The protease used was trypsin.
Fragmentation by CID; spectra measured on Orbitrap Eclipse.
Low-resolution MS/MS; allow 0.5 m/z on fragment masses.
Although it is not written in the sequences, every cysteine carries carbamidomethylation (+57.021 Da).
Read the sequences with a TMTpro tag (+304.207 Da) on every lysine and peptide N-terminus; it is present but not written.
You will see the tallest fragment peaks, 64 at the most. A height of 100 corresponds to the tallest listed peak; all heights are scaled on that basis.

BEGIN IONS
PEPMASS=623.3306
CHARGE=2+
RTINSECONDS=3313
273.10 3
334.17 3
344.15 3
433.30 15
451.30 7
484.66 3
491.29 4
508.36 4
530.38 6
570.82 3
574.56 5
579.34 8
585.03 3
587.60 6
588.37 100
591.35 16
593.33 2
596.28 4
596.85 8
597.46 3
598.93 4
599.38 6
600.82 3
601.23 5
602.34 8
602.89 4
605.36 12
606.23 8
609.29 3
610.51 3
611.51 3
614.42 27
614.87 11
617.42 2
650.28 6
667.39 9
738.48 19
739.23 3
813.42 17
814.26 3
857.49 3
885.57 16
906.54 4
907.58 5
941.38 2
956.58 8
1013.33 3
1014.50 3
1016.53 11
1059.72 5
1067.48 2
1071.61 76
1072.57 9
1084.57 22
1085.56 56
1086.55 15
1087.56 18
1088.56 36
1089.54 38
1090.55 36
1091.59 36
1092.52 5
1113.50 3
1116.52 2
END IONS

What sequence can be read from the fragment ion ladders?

With a charge of 2+, the precursor at m/z 623.3306 amounts to 1244.647 Da as a neutral molecule.

b-ion ladder, read starting at the N-terminus, from a single proton (1.007):
b1 433.30: +432.29 = Q with the terminal +304.21
b2 596.28: +162.98 = Y
b3 667.39: +71.11 = A
b4 738.48: +71.09 = A
b5 885.57: +147.09 = F
b6 956.58: +71.01 = A
b7 1071.61: +115.03 = D
Step from the last b ion to MH+ less water: 156.03 = R

The peptide QYAAFADR is the match, with a theoretical mass of 1244.647 Da.

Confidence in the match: firm
Ions assigned:
mz,ion
508.36,y4
813.42,y7
433.30,b1
596.28,b2
667.39,b3
738.48,b4
885.57,b5
956.58,b6
1071.61,b7
273.10,y2-NH3
344.15,y3-NH3
491.29,y4-NH3
857.49,a5
579.34,y5 or b2-NH3
614.42,precursor-H2O^2
814.26,y7+i
1072.57,b7+i